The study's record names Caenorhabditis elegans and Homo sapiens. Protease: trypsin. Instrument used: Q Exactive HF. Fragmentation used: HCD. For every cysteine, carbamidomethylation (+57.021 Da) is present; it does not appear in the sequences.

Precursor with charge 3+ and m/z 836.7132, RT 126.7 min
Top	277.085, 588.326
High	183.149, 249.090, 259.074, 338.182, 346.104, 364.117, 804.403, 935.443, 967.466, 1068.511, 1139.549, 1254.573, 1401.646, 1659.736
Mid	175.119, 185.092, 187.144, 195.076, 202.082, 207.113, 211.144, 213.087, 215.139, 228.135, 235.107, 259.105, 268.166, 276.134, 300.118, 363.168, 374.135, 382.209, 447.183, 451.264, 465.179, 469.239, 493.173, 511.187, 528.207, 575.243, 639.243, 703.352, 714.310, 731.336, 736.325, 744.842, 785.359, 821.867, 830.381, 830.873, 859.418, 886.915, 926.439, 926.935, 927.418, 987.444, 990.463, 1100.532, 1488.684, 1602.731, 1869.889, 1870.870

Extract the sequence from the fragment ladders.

The neutral mass of the precursor (m/z 836.7132, 3+) is 2507.118 Da.

y ladder (C-terminus first), start = water + proton (19.018):
y1 175.119: +156.101 = R
y2 338.182: +163.063 = Y
y3 451.264: +113.082 = L/I
y4 588.326: +137.062 = H
y5 703.352: +115.026 = D
y6 804.403: +101.051 = T
y7 967.466: +163.063 = Y
y8 1068.511: +101.045 = T
y9 1139.549: +71.038 = A
y10 1254.573: +115.024 = D
y11 1401.646: +147.073 = F
y12 1488.684: +87.038 = S
y13 1602.731: +114.047 = N
y14 1659.736: +57.005 = G
y16 1869.889: +210.153 = a gap, perhaps L/I + P
End of the y ladder to MH+: 638.24 = a gap that this step does not resolve

b series, N-terminal end first, starting from the mass of a proton (1.007):
b2 277.085: +276.078 = a gap, perhaps E + M(+15.99)
b3 364.117: +87.032 = S
b4 511.187: +147.070 = F
b5 639.243: +128.056 = Q

The steps fix <276.078>SFQ<210.153>GNSFDATYTDHLYR, where a mass stands for residues that they leave open. L = Leu or Ile.

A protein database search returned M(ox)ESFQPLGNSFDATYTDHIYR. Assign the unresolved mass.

276.078 = M(ox)E (calculated 276.078)
210.153 = PL (calculated 210.137)
The whole peptide comes to 2507.106 Da, against 2507.118 measured.

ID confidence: 99%
Fragment annotation:
- 175.12: y1
- 338.18: y2
- 451.26: y3
- 588.33: y4
- 703.35: y5
- 804.40: y6
- 967.47: y7
- 1068.51: y8
- 1139.55: y9
- 1254.57: y10
- 1401.65: y11
- 1488.68: y12
- 744.84: y12²⁺
- 1602.73: y13
- 1659.74: y14
- 830.38: y14²⁺
- 886.92: y15²⁺
- 1869.89: y16
- 935.44: y16²⁺
- 277.09: b2
- 364.12: b3
- 511.19: b4
- 639.24: b5
- 736.33: y12-NH3²⁺
- 821.87: y14-NH3²⁺
- 926.44: y16-H2O²⁺
- 926.94: y16-NH3²⁺
- 990.46: y17-H2O²⁺
- 213.09: b2-CH4SO
- 259.07: b2-H2O
- 300.12: b3-CH4SO
- 346.10: b3-H2O
- 493.17: b4-H2O
- 575.24: b5-CH4SO
- 249.09: a2
- 183.15: int. PL-CO
- 202.08: int. NS
- 207.11: int. SF-CO
- 211.14: int. PL
- 235.11: int. SF
- 259.11: int. GNS
- 268.17: int. PLG
- 276.13: int. FQ
- 363.17: int. SFQ
- 382.21: int. PLGN
- 469.24: int. PLGNS